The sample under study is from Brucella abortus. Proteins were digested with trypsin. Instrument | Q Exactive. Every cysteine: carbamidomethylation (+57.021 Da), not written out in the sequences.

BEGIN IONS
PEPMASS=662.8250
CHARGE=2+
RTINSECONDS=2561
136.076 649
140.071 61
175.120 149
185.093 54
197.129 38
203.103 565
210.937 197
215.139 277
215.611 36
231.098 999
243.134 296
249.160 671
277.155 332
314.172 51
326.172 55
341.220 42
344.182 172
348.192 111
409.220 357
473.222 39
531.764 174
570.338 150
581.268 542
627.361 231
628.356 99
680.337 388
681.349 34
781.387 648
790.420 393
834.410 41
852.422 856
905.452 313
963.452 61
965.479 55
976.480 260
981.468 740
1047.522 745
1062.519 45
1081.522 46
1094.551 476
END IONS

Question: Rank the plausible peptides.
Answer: TELEATVGDYAR
Reliability: 0.99

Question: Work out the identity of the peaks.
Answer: 136.076 imm. Y, 175.120 y1, 203.103 a2, 215.139 int(EL-CO), 231.098 b2, 243.134 int(EL), 314.172 int(LEA), 326.172 b3-H2O, 344.182 b3, 409.220 y3, 473.222 b4, 581.268 y5, 680.337 y6, 781.387 y7, 834.410 y8-H2O, 852.422 y8, 963.452 y9-H2O, 981.468 y9, 1094.551 y10

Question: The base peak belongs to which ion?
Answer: What appears at m/z 231.098 is b2, namely the first 2 residues (TE), charge 1+.